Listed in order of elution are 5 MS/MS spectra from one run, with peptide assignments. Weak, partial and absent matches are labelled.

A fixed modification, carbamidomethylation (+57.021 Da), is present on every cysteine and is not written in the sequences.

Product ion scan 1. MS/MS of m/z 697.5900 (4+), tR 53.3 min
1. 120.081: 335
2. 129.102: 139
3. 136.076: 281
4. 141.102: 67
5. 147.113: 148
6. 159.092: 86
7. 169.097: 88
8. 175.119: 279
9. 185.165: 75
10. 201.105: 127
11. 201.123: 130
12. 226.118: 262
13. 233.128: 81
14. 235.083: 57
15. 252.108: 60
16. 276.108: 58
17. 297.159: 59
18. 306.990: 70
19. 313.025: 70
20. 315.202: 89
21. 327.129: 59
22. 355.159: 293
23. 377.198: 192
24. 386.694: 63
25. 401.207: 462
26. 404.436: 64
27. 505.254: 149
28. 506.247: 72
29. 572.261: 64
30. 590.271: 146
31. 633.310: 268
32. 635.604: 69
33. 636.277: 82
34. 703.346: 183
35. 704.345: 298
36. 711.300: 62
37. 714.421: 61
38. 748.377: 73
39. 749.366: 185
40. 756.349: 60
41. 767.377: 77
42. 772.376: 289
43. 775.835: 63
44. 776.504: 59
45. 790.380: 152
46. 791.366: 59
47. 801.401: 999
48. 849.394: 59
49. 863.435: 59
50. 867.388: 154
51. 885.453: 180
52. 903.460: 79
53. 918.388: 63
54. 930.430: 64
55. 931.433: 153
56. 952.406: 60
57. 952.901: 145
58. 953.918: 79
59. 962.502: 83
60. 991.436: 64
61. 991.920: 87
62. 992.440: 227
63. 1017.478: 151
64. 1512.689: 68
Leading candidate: [+43.0058]-NHNSLLSLPQEPYSFSEPAQQAMR [0.90]
Mods: carbamylation on the N-terminus; Formula: C120H183N35O40S; Cleavages seen: 9 of 23
Annotation:
1. 120.081: 335 <Imm-F>
2. 129.102: 139 <unassigned>
3. 136.076: 281 <Imm-Y>
4. 141.102: 67 <internal PA-CO>
5. 147.113: 148 <unassigned>
6. 159.092: 86 <unassigned>
7. 169.097: 88 <internal PA>
8. 175.119: 279 <y(1)>
9. 185.165: 75 <unassigned>
10. 201.105: 127 <unassigned>
11. 201.123: 130 <internal SL>
12. 226.118: 262 <internal PQ>
13. 233.128: 81 <unassigned>
14. 235.083: 57 <unassigned>
15. 252.108: 60 <internal HN>
16. 276.108: 58 <unassigned>
17. 297.159: 59 <unassigned>
18. 306.990: 70 <unassigned>
19. 313.025: 70 <unassigned>
20. 315.202: 89 <unassigned>
21. 327.129: 59 <unassigned>
22. 355.159: 293 <internal PQE>
23. 377.198: 192 <y(3)>
24. 386.694: 63 <unassigned>
25. 401.207: 462 <y(7) 2+>
26. 404.436: 64 <unassigned>
27. 505.254: 149 <y(4)>
28. 506.247: 72 <unassigned>
29. 572.261: 64 <unassigned>
30. 590.271: 146 <unassigned>
31. 633.310: 268 <y(5)>
32. 635.604: 69 <unassigned>
33. 636.277: 82 <unassigned>
34. 703.346: 183 <unassigned>
35. 704.345: 298 <y(6)>
36. 711.300: 62 <internal PYSFSE>
37. 714.421: 61 <unassigned>
38. 748.377: 73 <unassigned>
39. 749.366: 185 <unassigned>
40. 756.349: 60 <y(13) 2+>
41. 767.377: 77 <unassigned>
42. 772.376: 289 <unassigned>
43. 775.835: 63 <unassigned>
44. 776.504: 59 <unassigned>
45. 790.380: 152 <unassigned>
46. 791.366: 59 <b(7)-H2O>
47. 801.401: 999 <y(7)>
48. 849.394: 59 <unassigned>
49. 863.435: 59 <unassigned>
50. 867.388: 154 <unassigned>
51. 885.453: 180 <unassigned>
52. 903.460: 79 <unassigned>
53. 918.388: 63 <unassigned>
54. 930.430: 64 <y(8)>
55. 931.433: 153 <unassigned>
56. 952.406: 60 <unassigned>
57. 952.901: 145 <unassigned>
58. 953.918: 79 <unassigned>
59. 962.502: 83 <unassigned>
60. 991.436: 64 <unassigned>
61. 991.920: 87 <unassigned>
62. 992.440: 227 <unassigned>
63. 1017.478: 151 <y(9)>
64. 1512.689: 68 <unassigned>

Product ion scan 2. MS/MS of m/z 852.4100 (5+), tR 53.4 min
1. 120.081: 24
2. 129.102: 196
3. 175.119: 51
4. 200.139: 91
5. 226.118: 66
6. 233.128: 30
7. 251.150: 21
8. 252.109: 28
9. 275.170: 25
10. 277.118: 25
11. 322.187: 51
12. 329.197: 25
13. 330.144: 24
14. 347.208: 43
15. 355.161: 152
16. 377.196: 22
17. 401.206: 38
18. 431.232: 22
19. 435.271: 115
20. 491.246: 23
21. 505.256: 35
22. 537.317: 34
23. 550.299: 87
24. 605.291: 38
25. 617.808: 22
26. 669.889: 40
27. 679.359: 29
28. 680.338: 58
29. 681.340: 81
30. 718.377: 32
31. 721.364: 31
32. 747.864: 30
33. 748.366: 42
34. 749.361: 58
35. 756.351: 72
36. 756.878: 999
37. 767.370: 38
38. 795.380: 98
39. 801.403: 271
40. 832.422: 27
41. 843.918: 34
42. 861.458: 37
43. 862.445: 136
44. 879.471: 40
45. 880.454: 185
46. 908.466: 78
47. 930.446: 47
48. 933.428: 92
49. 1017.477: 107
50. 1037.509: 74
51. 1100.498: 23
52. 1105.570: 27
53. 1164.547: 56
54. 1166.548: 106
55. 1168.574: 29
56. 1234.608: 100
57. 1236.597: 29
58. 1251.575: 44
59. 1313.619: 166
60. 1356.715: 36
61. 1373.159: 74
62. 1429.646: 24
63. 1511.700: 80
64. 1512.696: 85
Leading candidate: WTQLGAFYPFM[+15.9949]RNHNSLLSLPQEPYSFSEPAQQAMR [0.90]
Mods: oxidation on M11; Formula: C193H281N51O55S2; Cleavages seen: 10 of 35
Annotation:
1. 120.081: 24 <Imm-F>
2. 129.102: 196 <unassigned>
3. 175.119: 51 <y(1)>
4. 200.139: 91 <unassigned>
5. 226.118: 66 <unassigned>
6. 233.128: 30 <unassigned>
7. 251.150: 21 <unassigned>
8. 252.109: 28 <unassigned>
9. 275.170: 25 <unassigned>
10. 277.118: 25 <unassigned>
11. 322.187: 51 <unassigned>
12. 329.197: 25 <unassigned>
13. 330.144: 24 <unassigned>
14. 347.208: 43 <unassigned>
15. 355.161: 152 <internal PQE>
16. 377.196: 22 <y(3)>
17. 401.206: 38 <y(7) 2+>
18. 431.232: 22 <unassigned>
19. 435.271: 115 <unassigned>
20. 491.246: 23 <unassigned>
21. 505.256: 35 <y(4)>
22. 537.317: 34 <unassigned>
23. 550.299: 87 <unassigned>
24. 605.291: 38 <unassigned>
25. 617.808: 22 <unassigned>
26. 669.889: 40 <unassigned>
27. 679.359: 29 <unassigned>
28. 680.338: 58 <unassigned>
29. 681.340: 81 <unassigned>
30. 718.377: 32 <unassigned>
31. 721.364: 31 <unassigned>
32. 747.864: 30 <unassigned>
33. 748.366: 42 <unassigned>
34. 749.361: 58 <unassigned>
35. 756.351: 72 <y(13) 2+>
36. 756.878: 999 <unassigned>
37. 767.370: 38 <unassigned>
38. 795.380: 98 <unassigned>
39. 801.403: 271 <y(7)>
40. 832.422: 27 <unassigned>
41. 843.918: 34 <unassigned>
42. 861.458: 37 <unassigned>
43. 862.445: 136 <unassigned>
44. 879.471: 40 <unassigned>
45. 880.454: 185 <unassigned>
46. 908.466: 78 <unassigned>
47. 930.446: 47 <y(8)>
48. 933.428: 92 <y(16) 2+>
49. 1017.477: 107 <y(9)>
50. 1037.509: 74 <unassigned>
51. 1100.498: 23 <unassigned>
52. 1105.570: 27 <unassigned>
53. 1164.547: 56 <y(10)>
54. 1166.548: 106 <unassigned>
55. 1168.574: 29 <unassigned>
56. 1234.608: 100 <unassigned>
57. 1236.597: 29 <unassigned>
58. 1251.575: 44 <y(11)>
59. 1313.619: 166 <unassigned>
60. 1356.715: 36 <unassigned>
61. 1373.159: 74 <unassigned>
62. 1429.646: 24 <unassigned>
63. 1511.700: 80 <y(13)>
64. 1512.696: 85 <y(13) isotope>

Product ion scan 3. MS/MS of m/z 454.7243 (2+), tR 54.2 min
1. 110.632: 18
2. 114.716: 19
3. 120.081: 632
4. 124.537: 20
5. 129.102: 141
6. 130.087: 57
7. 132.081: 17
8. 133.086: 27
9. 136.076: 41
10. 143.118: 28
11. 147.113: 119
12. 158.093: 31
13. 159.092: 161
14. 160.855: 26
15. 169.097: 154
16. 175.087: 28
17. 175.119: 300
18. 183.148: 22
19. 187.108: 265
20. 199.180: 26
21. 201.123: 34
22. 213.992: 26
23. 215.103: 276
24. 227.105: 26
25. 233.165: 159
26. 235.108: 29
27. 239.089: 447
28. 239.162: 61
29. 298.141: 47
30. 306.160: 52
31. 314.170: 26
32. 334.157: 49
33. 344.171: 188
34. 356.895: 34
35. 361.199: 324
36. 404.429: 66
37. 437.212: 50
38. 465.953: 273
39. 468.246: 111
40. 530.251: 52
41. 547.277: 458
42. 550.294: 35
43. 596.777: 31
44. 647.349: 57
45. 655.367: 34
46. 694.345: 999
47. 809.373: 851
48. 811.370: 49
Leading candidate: VDFWWR [0.99]
Mods: none; Formula: C46H57N11O9; Cleavages seen: 5 of 5
Annotation:
1. 110.632: 18 <unassigned>
2. 114.716: 19 <unassigned>
3. 120.081: 632 <Imm-F>
4. 124.537: 20 <unassigned>
5. 129.102: 141 <unassigned>
6. 130.087: 57 <unassigned>
7. 132.081: 17 <unassigned>
8. 133.086: 27 <unassigned>
9. 136.076: 41 <unassigned>
10. 143.118: 28 <unassigned>
11. 147.113: 119 <unassigned>
12. 158.093: 31 <y(1)-NH3>
13. 159.092: 161 <Imm-W>
14. 160.855: 26 <unassigned>
15. 169.097: 154 <unassigned>
16. 175.087: 28 <unassigned>
17. 175.119: 300 <y(1)>
18. 183.148: 22 <unassigned>
19. 187.108: 265 <a(2)>
20. 199.180: 26 <unassigned>
21. 201.123: 34 <unassigned>
22. 213.992: 26 <unassigned>
23. 215.103: 276 <b(2)>
24. 227.105: 26 <unassigned>
25. 233.165: 159 <unassigned>
26. 235.108: 29 <unassigned>
27. 239.089: 447 <unassigned>
28. 239.162: 61 <unassigned>
29. 298.141: 47 <unassigned>
30. 306.160: 52 <internal FW-CO>
31. 314.170: 26 <unassigned>
32. 334.157: 49 <internal FW>
33. 344.171: 188 <y(2)-NH3>
34. 356.895: 34 <unassigned>
35. 361.199: 324 <y(2)>
36. 404.429: 66 <unassigned>
37. 437.212: 50 <unassigned>
38. 465.953: 273 <unassigned>
39. 468.246: 111 <unassigned>
40. 530.251: 52 <y(3)-NH3>
41. 547.277: 458 <y(3)>
42. 550.294: 35 <unassigned>
43. 596.777: 31 <unassigned>
44. 647.349: 57 <unassigned>
45. 655.367: 34 <unassigned>
46. 694.345: 999 <y(4)>
47. 809.373: 851 <y(5)>
48. 811.370: 49 <unassigned>

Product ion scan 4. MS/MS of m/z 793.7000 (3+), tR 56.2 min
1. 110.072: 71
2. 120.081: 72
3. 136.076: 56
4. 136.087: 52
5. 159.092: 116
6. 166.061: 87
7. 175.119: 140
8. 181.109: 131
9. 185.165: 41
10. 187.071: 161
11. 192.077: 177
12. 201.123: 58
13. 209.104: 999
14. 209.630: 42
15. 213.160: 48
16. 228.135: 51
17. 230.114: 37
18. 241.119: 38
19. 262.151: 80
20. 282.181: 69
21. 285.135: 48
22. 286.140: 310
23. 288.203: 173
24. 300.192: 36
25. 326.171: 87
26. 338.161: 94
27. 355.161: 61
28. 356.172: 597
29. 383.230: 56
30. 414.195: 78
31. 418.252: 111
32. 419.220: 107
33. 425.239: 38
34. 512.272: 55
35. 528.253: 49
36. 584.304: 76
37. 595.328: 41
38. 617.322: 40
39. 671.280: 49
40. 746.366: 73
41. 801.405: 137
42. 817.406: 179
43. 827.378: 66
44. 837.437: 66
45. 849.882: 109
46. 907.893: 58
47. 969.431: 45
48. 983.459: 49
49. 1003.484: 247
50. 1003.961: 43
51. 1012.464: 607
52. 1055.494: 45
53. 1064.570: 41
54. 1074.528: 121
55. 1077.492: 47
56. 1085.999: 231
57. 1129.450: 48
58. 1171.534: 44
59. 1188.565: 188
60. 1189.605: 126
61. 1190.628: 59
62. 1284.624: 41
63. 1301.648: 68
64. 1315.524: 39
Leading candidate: AHFPLDVQWN[+0.9840]DLDYMDSRR [0.45]; else AHFPLDVQ[+0.9840]WNDLDYMDSRR [0.40]
Too few site-determining ions to place the modification firmly.
Annotation under the best match:
1. 110.072: 71 <Imm-H>
2. 120.081: 72 <Imm-F>
3. 136.076: 56 <Imm-Y>
4. 136.087: 52 <unassigned>
5. 159.092: 116 <Imm-W>
6. 166.061: 87 <unassigned>
7. 175.119: 140 <y(1)>
8. 181.109: 131 <a(2)>
9. 185.165: 41 <unassigned>
10. 187.071: 161 <unassigned>
11. 192.077: 177 <unassigned>
12. 201.123: 58 <unassigned>
13. 209.104: 999 <b(2)>
14. 209.630: 42 <y(3) 2+>
15. 213.160: 48 <unassigned>
16. 228.135: 51 <internal VQ>
17. 230.114: 37 <unassigned>
18. 241.119: 38 <unassigned>
19. 262.151: 80 <unassigned>
20. 282.181: 69 <unassigned>
21. 285.135: 48 <internal HF>
22. 286.140: 310 <unassigned>
23. 288.203: 173 <unassigned>
24. 300.192: 36 <unassigned>
25. 326.171: 87 <internal PLD>
26. 338.161: 94 <b(3)-H2O>
27. 355.161: 61 <unassigned>
28. 356.172: 597 <b(3)>
29. 383.230: 56 <unassigned>
30. 414.195: 78 <y(6) 2+>
31. 418.252: 111 <y(3)>
32. 419.220: 107 <unassigned>
33. 425.239: 38 <internal PLDV>
34. 512.272: 55 <unassigned>
35. 528.253: 49 <y(8) 2+>
36. 584.304: 76 <unassigned>
37. 595.328: 41 <unassigned>
38. 617.322: 40 <unassigned>
39. 671.280: 49 <unassigned>
40. 746.366: 73 <unassigned>
41. 801.405: 137 <unassigned>
42. 817.406: 179 <unassigned>
43. 827.378: 66 <y(6)>
44. 837.437: 66 <unassigned>
45. 849.882: 109 <y(13) 2+>
46. 907.893: 58 <unassigned>
47. 969.431: 45 <unassigned>
48. 983.459: 49 <unassigned>
49. 1003.484: 247 <unassigned>
50. 1003.961: 43 <unassigned>
51. 1012.464: 607 <y(16) 2+>
52. 1055.494: 45 <y(8)>
53. 1064.570: 41 <unassigned>
54. 1074.528: 121 <unassigned>
55. 1077.492: 47 <y(17)-NH3 2+>
56. 1085.999: 231 <y(17) 2+>
57. 1129.450: 48 <unassigned>
58. 1171.534: 44 <unassigned>
59. 1188.565: 188 <unassigned>
60. 1189.605: 126 <unassigned>
61. 1190.628: 59 <unassigned>
62. 1284.624: 41 <unassigned>
63. 1301.648: 68 <unassigned>
64. 1315.524: 39 <unassigned>

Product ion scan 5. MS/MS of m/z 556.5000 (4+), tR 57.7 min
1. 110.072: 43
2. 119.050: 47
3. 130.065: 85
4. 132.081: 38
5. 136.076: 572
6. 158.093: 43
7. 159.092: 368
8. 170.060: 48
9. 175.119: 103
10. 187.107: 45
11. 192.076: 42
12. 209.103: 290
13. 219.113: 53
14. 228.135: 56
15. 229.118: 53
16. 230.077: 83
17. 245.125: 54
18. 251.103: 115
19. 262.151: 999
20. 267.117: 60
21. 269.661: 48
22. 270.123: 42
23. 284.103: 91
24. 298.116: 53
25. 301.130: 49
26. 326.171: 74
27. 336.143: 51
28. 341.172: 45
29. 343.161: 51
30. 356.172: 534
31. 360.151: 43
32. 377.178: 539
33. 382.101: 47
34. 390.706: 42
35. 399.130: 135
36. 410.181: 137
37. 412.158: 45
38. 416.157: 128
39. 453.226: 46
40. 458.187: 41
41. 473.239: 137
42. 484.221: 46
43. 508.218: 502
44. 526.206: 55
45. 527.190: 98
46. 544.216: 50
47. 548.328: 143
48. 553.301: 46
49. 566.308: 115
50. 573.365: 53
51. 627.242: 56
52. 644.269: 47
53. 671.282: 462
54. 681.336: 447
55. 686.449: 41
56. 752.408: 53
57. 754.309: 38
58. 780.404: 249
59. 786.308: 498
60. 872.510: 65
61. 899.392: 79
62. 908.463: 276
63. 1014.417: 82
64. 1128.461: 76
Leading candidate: AHFPLDVQWN[+0.9840]DLDYMDSR [0.75]; else AHFPLDVQWNDLDYMDSR isolated at M+1 [0.20]
Annotation under the best match:
1. 110.072: 43 <Imm-H>
2. 119.050: 47 <unassigned>
3. 130.065: 85 <unassigned>
4. 132.081: 38 <unassigned>
5. 136.076: 572 <Imm-Y>
6. 158.093: 43 <y(1)-NH3>
7. 159.092: 368 <Imm-W>
8. 170.060: 48 <unassigned>
9. 175.119: 103 <y(1)>
10. 187.107: 45 <unassigned>
11. 192.076: 42 <unassigned>
12. 209.103: 290 <b(2)>
13. 219.113: 53 <unassigned>
14. 228.135: 56 <internal VQ>
15. 229.118: 53 <internal LD>
16. 230.077: 83 <unassigned>
17. 245.125: 54 <y(2)-NH3>
18. 251.103: 115 <unassigned>
19. 262.151: 999 <y(2)>
20. 267.117: 60 <unassigned>
21. 269.661: 48 <unassigned>
22. 270.123: 42 <unassigned>
23. 284.103: 91 <unassigned>
24. 298.116: 53 <unassigned>
25. 301.130: 49 <unassigned>
26. 326.171: 74 <internal PLD>
27. 336.143: 51 <y(5) 2+>
28. 341.172: 45 <b(6) 2+>
29. 343.161: 51 <internal DVQ>
30. 356.172: 534 <b(3)>
31. 360.151: 43 <y(3)-NH3>
32. 377.178: 539 <y(3)>
33. 382.101: 47 <unassigned>
34. 390.706: 42 <b(7) 2+>
35. 399.130: 135 <unassigned>
36. 410.181: 137 <unassigned>
37. 412.158: 45 <unassigned>
38. 416.157: 128 <unassigned>
39. 453.226: 46 <b(4)>
40. 458.187: 41 <unassigned>
41. 473.239: 137 <internal FPLD>
42. 484.221: 46 <unassigned>
43. 508.218: 502 <y(4)>
44. 526.206: 55 <unassigned>
45. 527.190: 98 <unassigned>
46. 544.216: 50 <unassigned>
47. 548.328: 143 <unassigned>
48. 553.301: 46 <internal PLDVQ>
49. 566.308: 115 <b(5)>
50. 573.365: 53 <unassigned>
51. 627.242: 56 <unassigned>
52. 644.269: 47 <unassigned>
53. 671.282: 462 <y(5)>
54. 681.336: 447 <b(6)>
55. 686.449: 41 <unassigned>
56. 752.408: 53 <a(7)>
57. 754.309: 38 <unassigned>
58. 780.404: 249 <b(7)>
59. 786.308: 498 <y(6)>
60. 872.510: 65 <unassigned>
61. 899.392: 79 <y(7)>
62. 908.463: 276 <b(8)>
63. 1014.417: 82 <y(8)>
64. 1128.461: 76 <unassigned>

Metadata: The sample was taken from Homo sapiens. Proteins were cut into peptides with trypsin. Fragmentation technique: HCD.